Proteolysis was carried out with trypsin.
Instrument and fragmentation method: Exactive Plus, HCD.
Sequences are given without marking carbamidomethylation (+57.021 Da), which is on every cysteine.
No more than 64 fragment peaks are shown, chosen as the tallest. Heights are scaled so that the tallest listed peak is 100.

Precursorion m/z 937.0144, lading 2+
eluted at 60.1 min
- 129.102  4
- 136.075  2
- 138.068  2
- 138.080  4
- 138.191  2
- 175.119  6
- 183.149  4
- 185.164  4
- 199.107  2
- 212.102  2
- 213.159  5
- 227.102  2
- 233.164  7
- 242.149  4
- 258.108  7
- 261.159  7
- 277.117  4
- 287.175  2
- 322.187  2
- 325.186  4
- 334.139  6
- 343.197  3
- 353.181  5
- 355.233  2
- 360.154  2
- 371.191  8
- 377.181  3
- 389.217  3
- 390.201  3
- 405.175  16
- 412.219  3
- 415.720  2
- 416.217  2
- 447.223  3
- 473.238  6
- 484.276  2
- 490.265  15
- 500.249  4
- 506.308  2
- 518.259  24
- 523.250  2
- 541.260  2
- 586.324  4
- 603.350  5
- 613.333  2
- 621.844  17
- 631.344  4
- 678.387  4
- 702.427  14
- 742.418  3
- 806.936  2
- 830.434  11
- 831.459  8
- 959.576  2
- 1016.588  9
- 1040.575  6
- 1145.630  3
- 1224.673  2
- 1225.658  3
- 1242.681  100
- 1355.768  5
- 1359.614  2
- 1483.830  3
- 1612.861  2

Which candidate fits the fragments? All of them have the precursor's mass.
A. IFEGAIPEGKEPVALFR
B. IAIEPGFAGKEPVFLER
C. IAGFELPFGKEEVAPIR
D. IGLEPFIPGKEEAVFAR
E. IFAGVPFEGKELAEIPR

Option A, IFEGAIPEGKEPVALFR.

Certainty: confident
Fragment matches: 175.119 [y1], 199.107 [internal-PE-CO], 227.102 [internal-PE], 233.164 [a2], 242.149 [internal-GAI], 258.108 [internal-EGA], 261.159 [b2], 277.117 [internal-FE], 322.187 [y2], 334.139 [internal-FEG], 371.191 [internal-EGAI], 390.201 [b3], 405.175 [internal-FEGA], 412.219 [internal-PEGK], 447.223 [b4], 490.265 [a5], 500.249 [b5-H2O], 506.308 [y4], 518.259 [b5], 541.260 [internal-PEGKE], 603.350 [a6], 613.333 [b6-H2O], 621.844 [y11(2+)], 631.344 [b6], 678.387 [y12(2+)], 702.427 [y6], 742.418 [y14(2+)], 806.936 [y15(2+)], 1016.588 [y9], 1145.630 [y10], 1224.673 [y11-H2O], 1225.658 [y11-NH3], 1242.681 [y11], 1355.768 [y12], 1483.830 [y14], 1612.861 [y15]